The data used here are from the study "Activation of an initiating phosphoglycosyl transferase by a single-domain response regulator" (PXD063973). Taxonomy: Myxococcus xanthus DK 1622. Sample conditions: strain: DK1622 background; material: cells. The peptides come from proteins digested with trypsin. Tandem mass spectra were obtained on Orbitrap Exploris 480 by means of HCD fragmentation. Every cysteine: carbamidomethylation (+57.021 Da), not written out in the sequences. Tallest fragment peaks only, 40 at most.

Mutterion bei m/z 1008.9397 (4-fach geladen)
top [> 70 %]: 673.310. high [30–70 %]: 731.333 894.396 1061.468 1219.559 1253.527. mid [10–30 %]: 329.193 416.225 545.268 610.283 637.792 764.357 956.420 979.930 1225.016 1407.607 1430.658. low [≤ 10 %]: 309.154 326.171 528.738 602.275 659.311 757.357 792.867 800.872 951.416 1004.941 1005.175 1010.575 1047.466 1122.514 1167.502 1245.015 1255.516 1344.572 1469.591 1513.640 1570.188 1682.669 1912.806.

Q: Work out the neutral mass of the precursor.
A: Multiplying (m/z − 1.00728) by 4 gives a neutral mass of 4031.730 Da.

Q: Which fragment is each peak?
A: 309.15 is int PPN; 326.17 is int PDL; 329.19 is y3; 416.23 is y4; 528.74 is b9^2; 545.27 is y5; 602.28 is b10^2; 610.28 is y11^2; 637.79 is b11^2; 673.31 is b12^2; 731.33 is y7; 757.36 is b14^2; 764.36 is y14^2; 792.87 is y15^2; 800.87 is b15^2; 894.40 is y8; 951.42 is b18^2; 956.42 is y18^2; 979.93 is b19^2; 1061.47 is b20^2; 1122.51 is y10; 1167.50 is b22^2; 1219.56 is y11; 1225.02 is b23^2; 1245.02 is b24-NH3^2; 1253.53 is b24^2; 1344.57 is y26^2; 1407.61 is b27^2; 1430.66 is y13; 1513.64 is b29^2; 1570.19 is b30^2

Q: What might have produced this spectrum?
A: RRPASEDEDFAAPASGEDGYPDDGPPNPDLYGEESPGR
ID confidence: very high

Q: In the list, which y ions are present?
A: y3, y4, y5, y7, y8, y10, y11, y13, y14, y15, y18 and y26.

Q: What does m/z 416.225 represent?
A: At m/z 416.225: y4, corresponding to the last 4 residues (SPGR), charge 1+.